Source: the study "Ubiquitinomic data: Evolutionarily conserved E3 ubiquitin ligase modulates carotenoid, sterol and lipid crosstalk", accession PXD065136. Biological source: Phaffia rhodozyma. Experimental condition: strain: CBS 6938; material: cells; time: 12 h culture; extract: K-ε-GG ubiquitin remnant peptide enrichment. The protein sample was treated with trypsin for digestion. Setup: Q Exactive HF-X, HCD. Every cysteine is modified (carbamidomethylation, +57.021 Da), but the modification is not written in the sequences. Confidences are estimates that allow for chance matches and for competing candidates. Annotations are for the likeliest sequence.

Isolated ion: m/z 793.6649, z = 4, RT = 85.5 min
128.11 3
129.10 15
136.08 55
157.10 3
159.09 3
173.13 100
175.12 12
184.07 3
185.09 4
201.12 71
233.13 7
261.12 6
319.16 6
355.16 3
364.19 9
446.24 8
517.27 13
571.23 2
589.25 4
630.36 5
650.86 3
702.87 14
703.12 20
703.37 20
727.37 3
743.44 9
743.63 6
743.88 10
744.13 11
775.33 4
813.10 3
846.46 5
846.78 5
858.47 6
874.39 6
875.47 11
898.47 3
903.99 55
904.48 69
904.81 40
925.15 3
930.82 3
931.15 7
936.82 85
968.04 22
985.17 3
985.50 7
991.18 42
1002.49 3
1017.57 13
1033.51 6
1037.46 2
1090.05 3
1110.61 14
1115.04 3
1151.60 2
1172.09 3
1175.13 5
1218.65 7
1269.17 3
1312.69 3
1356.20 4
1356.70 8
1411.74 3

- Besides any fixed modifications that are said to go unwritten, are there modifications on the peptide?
  No.

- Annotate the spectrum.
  [(175.12, "y1+ +R"), (446.24, "y4+ +GVD"), (517.27, "y5+ +A"), (630.36, "y6+ +I"), (743.44, "y7+ +L"), (858.47, "y8+ +D"), (1411.74, "y13+"), (903.99, "y17++"), (968.04, "y18++ +K"), (1017.57, "y19++ +V"), (1110.61, "y20++ +W"), (1175.13, "y21++ +E"), (1218.65, "y22++ +S"), (1269.17, "y23++ +T"), (1312.69, "y24++ +S"), (875.47, "y24+++"), (1356.20, "y25++ +S"), (936.82, "y26+++ +P"), (702.87, "y26++++"), (991.18, "y27+++ +Y"), (743.63, "y27++++"), (201.12, "b2+ +TV"), (364.19, "b3+ +Y"), (173.13, "a2+"), (129.10, "internal-GV-CO"), (157.10, "internal-GV"), (185.09, "internal-PS"), (233.13, "internal-YP-CO"), (261.12, "internal-YP"), (589.25, "internal-PSSTSE"), (136.08, "immonium Y"), (159.09, "immonium W"), (703.12, "y26++++ 13C"), (703.37, "y26++++ 13C2"), (743.88, "y27++++ 13C"), (744.13, "y27++++ 13C2"), (904.48, "y17++ 13C"), (1356.70, "y25++ 13C")]

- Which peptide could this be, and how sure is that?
  TVYPSSTSEWVKPAARPVEIDDLIAGVDR, probability 99%